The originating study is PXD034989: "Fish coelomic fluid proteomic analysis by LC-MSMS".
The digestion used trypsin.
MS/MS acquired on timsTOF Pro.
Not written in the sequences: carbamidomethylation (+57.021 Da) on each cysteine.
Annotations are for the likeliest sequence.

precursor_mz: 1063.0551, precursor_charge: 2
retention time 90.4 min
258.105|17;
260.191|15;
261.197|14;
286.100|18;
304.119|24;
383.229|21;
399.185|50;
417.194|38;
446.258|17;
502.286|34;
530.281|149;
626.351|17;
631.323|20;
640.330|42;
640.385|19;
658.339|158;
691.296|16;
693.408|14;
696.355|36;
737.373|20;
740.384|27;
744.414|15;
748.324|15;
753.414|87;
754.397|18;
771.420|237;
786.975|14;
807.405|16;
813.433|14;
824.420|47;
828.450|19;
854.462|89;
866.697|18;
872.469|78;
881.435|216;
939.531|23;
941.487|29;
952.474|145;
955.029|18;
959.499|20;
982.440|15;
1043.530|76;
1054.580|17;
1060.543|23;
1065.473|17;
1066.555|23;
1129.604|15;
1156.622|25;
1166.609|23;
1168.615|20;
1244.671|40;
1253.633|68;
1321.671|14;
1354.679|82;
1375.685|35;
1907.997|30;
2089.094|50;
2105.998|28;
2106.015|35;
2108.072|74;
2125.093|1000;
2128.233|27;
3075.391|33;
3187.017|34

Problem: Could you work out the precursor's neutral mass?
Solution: 2124.096 Da = 2 × (m/z − 1.00728).

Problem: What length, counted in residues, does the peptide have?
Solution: Number of residues: 20.

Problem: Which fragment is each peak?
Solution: y4 = 446.258, y6 = 696.355, y7 = 824.420, y8 = 881.435, y9 = 952.474, y11 = 1166.609, y12 = 1253.633, y13 = 1354.679, y18^2+ = 955.029, b3 = 304.119, b4 = 417.194, b5 = 530.281, b6 = 658.339, b7 = 771.420, b8 = 872.469, b9 = 959.499, b10 = 1060.543, b12 = 1244.671, b3-H2O = 286.100, b4-H2O = 399.185, b6-H2O = 640.330, b7-H2O = 753.414, b7-NH3 = 754.397, b8-H2O = 854.462, b9-H2O = 941.487, b10-NH3 = 1043.530, b11-NH3 = 1156.622, a5 = 502.286, p = 2125.093

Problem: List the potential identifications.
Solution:
1. SESLLQITSTLAGQYSGELK - 99%

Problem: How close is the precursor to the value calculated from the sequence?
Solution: Since the calculated m/z is 1063.0548, the error works out to +0.3 ppm.